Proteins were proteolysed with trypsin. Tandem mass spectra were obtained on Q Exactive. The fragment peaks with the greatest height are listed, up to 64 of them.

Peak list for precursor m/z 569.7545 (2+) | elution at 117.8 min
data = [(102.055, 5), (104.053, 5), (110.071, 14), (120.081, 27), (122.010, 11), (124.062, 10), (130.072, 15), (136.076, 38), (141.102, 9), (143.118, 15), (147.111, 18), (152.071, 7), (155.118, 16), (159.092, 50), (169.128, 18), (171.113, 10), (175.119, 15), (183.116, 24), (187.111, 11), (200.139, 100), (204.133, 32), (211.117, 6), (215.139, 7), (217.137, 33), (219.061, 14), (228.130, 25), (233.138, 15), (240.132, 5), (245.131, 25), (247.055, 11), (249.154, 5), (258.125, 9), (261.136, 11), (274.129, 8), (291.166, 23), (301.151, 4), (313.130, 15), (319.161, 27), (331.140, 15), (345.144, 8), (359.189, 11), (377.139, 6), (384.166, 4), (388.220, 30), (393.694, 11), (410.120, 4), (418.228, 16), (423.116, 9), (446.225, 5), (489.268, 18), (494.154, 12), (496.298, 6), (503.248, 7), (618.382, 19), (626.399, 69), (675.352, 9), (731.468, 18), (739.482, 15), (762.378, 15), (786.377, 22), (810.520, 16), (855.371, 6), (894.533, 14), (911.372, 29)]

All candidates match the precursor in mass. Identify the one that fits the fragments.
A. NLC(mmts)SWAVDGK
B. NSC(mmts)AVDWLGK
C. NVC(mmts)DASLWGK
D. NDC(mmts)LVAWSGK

A

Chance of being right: 99%
Peak labels:
147.111 y1
204.133 y2
319.161 y3
418.228 y4
489.268 y5
675.352 y6
762.378 y7
911.372 y8
228.130 b2
377.139 b3
187.111 y2-NH3
301.151 y3-H2O
200.139 a2
423.116 internal-C(mmts)SW
494.154 internal-C(mmts)SWA
159.092 W immonium